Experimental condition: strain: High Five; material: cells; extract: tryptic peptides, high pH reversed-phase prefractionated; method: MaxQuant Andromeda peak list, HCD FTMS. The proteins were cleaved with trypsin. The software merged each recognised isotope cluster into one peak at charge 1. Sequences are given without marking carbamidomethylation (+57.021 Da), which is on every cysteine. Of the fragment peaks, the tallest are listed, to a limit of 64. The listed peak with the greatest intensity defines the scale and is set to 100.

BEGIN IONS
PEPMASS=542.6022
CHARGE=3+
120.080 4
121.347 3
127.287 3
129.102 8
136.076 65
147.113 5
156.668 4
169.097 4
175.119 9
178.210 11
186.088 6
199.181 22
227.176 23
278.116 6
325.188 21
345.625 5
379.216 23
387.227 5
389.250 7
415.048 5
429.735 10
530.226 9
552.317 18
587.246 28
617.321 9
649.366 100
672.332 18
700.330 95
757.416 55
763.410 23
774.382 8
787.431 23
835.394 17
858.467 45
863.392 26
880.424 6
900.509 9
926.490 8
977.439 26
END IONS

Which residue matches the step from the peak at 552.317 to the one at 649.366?
Taking the difference yields 97.049, in agreement with proline (P), residue mass 97.053.

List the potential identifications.
RDEEGLYNPYTIR, confident, 99%

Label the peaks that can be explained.
136.076 is immonium Y, 175.119 is y1, 278.116 is int. YN, 325.188 is y5(2+), 389.250 is y3, 530.226 is b4, 552.317 is y4, 587.246 is b5, 649.366 is y5, 672.332 is a6, 700.330 is b6, 763.410 is y6, 835.394 is a7, 863.392 is b7, 926.490 is y7, 977.439 is b8

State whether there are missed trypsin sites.
Uncut after R1; total 1.

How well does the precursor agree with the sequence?
The calculated value is m/z 542.6021, and the resulting error is +0.1 ppm.